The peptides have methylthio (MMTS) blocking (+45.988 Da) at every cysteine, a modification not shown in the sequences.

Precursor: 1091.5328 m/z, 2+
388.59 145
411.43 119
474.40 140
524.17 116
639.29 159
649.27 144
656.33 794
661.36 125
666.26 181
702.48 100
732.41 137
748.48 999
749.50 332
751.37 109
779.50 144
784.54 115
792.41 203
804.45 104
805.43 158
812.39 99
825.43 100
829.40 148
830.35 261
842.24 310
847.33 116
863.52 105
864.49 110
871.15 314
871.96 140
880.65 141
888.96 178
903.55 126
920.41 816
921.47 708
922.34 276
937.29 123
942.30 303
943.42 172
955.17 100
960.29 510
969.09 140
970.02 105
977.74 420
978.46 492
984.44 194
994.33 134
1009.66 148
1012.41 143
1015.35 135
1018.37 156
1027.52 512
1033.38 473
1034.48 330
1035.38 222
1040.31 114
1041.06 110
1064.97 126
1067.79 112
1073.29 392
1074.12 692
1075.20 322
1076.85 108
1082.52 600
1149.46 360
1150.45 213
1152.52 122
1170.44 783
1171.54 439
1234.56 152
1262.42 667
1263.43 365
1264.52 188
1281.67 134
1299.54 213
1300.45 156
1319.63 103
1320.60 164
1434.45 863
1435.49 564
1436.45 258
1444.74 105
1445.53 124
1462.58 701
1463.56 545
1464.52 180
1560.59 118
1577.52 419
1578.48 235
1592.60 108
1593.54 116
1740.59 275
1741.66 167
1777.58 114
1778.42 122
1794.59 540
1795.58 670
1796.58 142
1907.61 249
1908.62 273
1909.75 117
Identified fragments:
m/z 661.36: y(6)
m/z 920.41: y(9)
m/z 1033.38: y(10)
m/z 1170.44: y(11)
m/z 1299.54: y(12)
m/z 1462.58: y(13)
m/z 1577.52: y(14)
m/z 1740.59: y(15)
m/z 871.15: y(15)++
m/z 977.74: y(17)++
m/z 1012.41: b(8)
m/z 1149.46: b(9)
m/z 1262.42: b(10)
m/z 1434.45: b(12)
m/z 1592.60: b(14)
m/z 1794.59: b(16)
m/z 1907.61: b(17)
m/z 1018.37: b(18)++
m/z 1015.35: y(10)-H2O
m/z 1445.53: y(13)-NH3
m/z 1560.59: y(14)-NH3
m/z 994.33: b(8)-H2O
m/z 1777.58: b(16)-NH3
m/z 1082.52: p-H2O++
m/z 1034.48: y(10) 13C
m/z 1150.45: b(9) 13C
m/z 1171.54: y(11) 13C
m/z 1263.43: b(10) 13C
m/z 1300.45: y(12) 13C
m/z 1435.49: b(12) 13C
m/z 1463.56: y(13) 13C
m/z 1578.48: y(14) 13C
m/z 1593.54: b(14) 13C
m/z 1741.66: y(15) 13C
m/z 1778.42: b(16)-NH3 13C
m/z 1795.58: b(16) 13C
m/z 1908.62: b(17) 13C
Suggested sequence: INLTYDYEHLGDSASDLKK
Reliability: 0.99
Formula: C96H148N24O34
Theoretical neutral mass: 2181.0590 Da
Error: -3.6 ppm
Share of listed intensity explained: 49%
Bond coverage: 14 of 18
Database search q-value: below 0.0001
Protein match: NADH-ubiquinone oxidoreductase 75 kDa subunit, mitochondrial (BEMITA_LOCUS10417, A0A9P0AHB5)
Taxon: Bemisia tabaci
Precursor neutral mass: 2181.051 Da

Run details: Sample source (organism): Bemisia tabaci. Recorded for this sample: material: whole adult insects; medium: cotton seedlings. The proteins underwent trypsin digestion. Acquisition was done on LTQ Orbitrap Velos. Fragment masses are of low resolution, good to about 0.5 m/z.